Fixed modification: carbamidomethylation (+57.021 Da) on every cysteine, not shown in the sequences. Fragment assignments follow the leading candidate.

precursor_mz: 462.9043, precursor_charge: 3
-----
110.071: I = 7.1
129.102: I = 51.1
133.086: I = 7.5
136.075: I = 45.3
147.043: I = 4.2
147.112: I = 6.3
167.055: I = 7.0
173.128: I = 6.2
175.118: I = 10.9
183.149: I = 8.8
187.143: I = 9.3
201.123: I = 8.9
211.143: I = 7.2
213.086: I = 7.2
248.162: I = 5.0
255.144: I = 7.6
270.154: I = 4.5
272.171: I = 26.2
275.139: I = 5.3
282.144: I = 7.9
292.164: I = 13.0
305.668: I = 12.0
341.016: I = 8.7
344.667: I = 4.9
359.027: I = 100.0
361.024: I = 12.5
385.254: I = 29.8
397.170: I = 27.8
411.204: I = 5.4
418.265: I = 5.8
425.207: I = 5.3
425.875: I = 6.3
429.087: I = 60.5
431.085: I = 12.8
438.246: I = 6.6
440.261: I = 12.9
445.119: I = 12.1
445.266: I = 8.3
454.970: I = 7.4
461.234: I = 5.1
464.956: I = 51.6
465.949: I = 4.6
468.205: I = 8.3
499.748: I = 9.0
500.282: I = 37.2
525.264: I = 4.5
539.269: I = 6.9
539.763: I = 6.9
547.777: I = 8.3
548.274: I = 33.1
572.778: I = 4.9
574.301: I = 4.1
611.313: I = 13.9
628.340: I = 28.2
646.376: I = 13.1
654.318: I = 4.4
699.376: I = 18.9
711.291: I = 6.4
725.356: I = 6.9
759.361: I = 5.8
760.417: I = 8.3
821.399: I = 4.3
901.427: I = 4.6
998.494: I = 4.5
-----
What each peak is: 175.118 y1 +R; 272.171 y2 +P; 385.254 y3 +L; 500.282 y4 +D; 628.340 y5 +Q; 699.376 y6 +A; 901.427 y8 +SN[+0.9840]; 998.494 y9 +P; 499.748 y9^2; 548.274 y10^2 +P; 292.164 b2 +YK; 344.667 b6^2; 759.361 b7 +A; 255.144 y2-NH3; 611.313 y5-NH3; 305.668 y5-H2O^2; 539.269 y10-H2O^2; 539.763 y10-NH3^2; 275.139 b2-NH3; 282.144 PPS internal; 397.170 PPSN[+0.9840] internal; 468.205 PPSN[+0.9840]A internal; 136.075 immonium Y
Match: YKPPSN[+0.9840]AQDLPR
Probability: 99%
Chemical formula: C61H95N17O20; Theoretical neutral mass: 1385.6939 Da; Intensity explained: 41%; Cleavages seen: 9 of 11; Protein: Ubiquitin carboxyl-terminal hydrolase 25 (USP25, Q9UHP3); Location: 200-211; Species: Homo sapiens; Residues the ladder does not order: Y1-K2, S5-N6

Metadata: Organism(s): Homo sapiens. Ions fragmented via HCD.